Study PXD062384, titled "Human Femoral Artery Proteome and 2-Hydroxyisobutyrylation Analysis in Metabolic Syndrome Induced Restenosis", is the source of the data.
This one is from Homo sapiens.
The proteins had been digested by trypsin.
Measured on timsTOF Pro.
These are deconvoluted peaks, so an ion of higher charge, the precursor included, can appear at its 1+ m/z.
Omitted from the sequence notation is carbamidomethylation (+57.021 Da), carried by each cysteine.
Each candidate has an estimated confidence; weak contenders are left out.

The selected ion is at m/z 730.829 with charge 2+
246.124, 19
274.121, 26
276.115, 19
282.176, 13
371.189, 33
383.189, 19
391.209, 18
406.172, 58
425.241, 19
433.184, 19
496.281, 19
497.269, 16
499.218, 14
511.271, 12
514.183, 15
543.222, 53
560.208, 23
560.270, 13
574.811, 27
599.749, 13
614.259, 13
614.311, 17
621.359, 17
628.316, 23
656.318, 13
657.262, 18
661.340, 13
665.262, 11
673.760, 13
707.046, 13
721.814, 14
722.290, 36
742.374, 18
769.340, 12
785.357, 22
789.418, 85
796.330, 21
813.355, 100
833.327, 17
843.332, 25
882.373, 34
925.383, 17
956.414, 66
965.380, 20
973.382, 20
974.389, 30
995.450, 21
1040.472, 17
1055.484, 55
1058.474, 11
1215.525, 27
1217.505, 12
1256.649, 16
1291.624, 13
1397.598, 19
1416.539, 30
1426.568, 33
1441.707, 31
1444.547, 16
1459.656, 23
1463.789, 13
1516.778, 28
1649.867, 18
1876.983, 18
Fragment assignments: y3 406.172; b5 496.281; internal-PGVCE 543.222; a6 628.316; b6 656.318; prec-18^2 721.814; b7 785.357; b8-17 882.373; b9 956.414; y8 965.380; b10 1055.484; b11 1215.525
Likeliest peptide: EIPGVCENGVCIN
How sure: 0.99
Formula: C59H97N17O22S2
Theoretical neutral mass: 1459.6436 Da
Explained intensity: 26%
Bond coverage: 6 of 12
Source protein: Fibrillin-1 (FBN1, P35555)
Residues: 1772-1784
Protein's organism: Homo sapiens
Termini: one end was not made by the enzyme
Residues the ladder does not order: E1-V5, N8-G9, I12-N13